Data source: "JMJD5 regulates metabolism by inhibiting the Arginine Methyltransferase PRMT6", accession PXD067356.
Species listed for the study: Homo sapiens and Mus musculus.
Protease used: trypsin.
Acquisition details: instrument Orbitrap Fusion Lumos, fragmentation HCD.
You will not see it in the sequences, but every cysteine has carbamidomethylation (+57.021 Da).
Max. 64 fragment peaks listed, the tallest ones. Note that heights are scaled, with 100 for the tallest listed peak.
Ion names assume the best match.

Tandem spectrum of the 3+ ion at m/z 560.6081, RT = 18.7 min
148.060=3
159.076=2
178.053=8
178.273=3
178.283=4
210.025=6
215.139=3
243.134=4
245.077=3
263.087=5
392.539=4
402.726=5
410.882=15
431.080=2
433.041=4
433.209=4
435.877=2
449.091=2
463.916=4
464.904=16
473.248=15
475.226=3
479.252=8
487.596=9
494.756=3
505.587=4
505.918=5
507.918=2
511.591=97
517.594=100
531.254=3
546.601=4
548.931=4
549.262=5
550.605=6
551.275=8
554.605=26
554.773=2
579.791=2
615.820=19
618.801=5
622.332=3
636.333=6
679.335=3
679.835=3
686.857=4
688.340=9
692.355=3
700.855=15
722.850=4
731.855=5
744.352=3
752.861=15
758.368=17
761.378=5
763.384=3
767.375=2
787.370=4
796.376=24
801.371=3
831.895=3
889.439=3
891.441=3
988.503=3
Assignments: y1 at 148.06, b2 at 159.08, y2-H2O at 245.08, y2 at 263.09, y10+++ at 464.90, y11+++ at 507.92, p-H2O+++ at 554.61, y8++ at 554.77, b9-NH3++ at 579.79, y9++ at 618.80, b10-NH3++ at 636.33, y10-NH3++ at 688.34, b11-NH3++ at 700.86, y11-NH3++ at 752.86, b12-NH3++ at 758.37, y11++ at 761.38, y12-NH3++ at 796.38
Possible sequences:
- ASERQYQRRLEDE 0.99
Mods: none; Monoisotopic mass: 1678.8023 Da; Precursor error: +0.1 ppm; Matched intensity: 28%; Bond coverage: 6 of 12; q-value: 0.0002; Protein's organism: Homo sapiens; Neutral mass: 1678.802 Da; Residues whose order the peaks leave open: A1-S2, Y6-E11